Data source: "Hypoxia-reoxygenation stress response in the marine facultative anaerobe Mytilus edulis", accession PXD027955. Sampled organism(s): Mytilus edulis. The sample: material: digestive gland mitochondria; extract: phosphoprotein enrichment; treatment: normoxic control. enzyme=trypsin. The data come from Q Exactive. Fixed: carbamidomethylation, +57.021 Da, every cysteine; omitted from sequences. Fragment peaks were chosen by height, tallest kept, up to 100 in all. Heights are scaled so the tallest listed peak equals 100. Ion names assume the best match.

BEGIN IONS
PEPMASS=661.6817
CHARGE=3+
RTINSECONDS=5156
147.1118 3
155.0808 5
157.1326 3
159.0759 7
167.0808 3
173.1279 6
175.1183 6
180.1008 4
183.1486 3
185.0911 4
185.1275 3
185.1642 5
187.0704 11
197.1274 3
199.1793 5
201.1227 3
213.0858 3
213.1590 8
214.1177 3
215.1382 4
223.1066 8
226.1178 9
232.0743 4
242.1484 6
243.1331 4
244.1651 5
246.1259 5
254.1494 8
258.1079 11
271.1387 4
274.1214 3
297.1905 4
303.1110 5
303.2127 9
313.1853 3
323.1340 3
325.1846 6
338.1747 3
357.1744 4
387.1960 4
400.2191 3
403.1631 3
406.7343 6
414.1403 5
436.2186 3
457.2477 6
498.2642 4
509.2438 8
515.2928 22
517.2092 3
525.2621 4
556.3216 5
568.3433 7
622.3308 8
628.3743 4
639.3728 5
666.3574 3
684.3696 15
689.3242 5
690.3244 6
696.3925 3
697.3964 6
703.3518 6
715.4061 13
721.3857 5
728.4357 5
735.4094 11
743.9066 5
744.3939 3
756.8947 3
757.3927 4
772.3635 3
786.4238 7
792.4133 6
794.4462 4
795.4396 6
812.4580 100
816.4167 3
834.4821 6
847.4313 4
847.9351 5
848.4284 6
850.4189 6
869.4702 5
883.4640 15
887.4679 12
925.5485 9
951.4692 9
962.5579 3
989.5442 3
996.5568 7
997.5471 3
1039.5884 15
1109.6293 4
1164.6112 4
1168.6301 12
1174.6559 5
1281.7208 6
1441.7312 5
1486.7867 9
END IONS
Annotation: 147.1118 (y1), 159.0759 (b2), 167.0808 (int. PS-H2O), 173.1279 (int. SI-CO), 185.0911 (int. PS), 201.1227 (int. SI), 213.0858 (int. PD), 215.1382 (int. LE-CO), 232.0743 (int. AC), 242.1484 (int. IQ), 243.1331 (int. LE), 244.1651 (a3), 246.1259 (int. CL-CO), 254.1494 (b3-H2O), 271.1387 (int. QAA), 274.1214 (int. CL), 303.1110 (int. AAC), 303.2127 (y2), 313.1853 (int. IQA), 325.1846 (int. NLP), 357.1744 (int. LEN), 400.2191 (b4), 403.1631 (int. CLE), 406.7343 (y7^2), 498.2642 (y4-NH3), 515.2928 (y4), 517.2092 (int. CLEN), 525.2621 (b6-NH3), 628.3743 (y5), 666.3574 (int. PSLPDR), 697.3964 (y6-H2O), 715.4061 (y6), 721.3857 (y12^2), 756.8947 (y13^2), 757.3927 (y13^2 isotope), 792.4133 (y14^2), 794.4462 (y7-H2O), 795.4396 (y7-NH3), 812.4580 (y7), 847.4313 (y15-H2O^2), 847.9351 (y15-NH3^2), 925.5485 (y8), 1039.5884 (y9), 1168.6301 (y10), 1281.7208 (y11), 1441.7312 (y12)
Candidates:
1. ASIQAACLENLPSLPDRK (prob. 99%)
Mods: only the fixed ones
Calculated monoisotopic mass: 1982.0255 Da
Explained intensity: 53%
Measured neutral mass: 1982.023 Da
Order not shown by the fragments: A1-S2, I3-Q4, P15-D16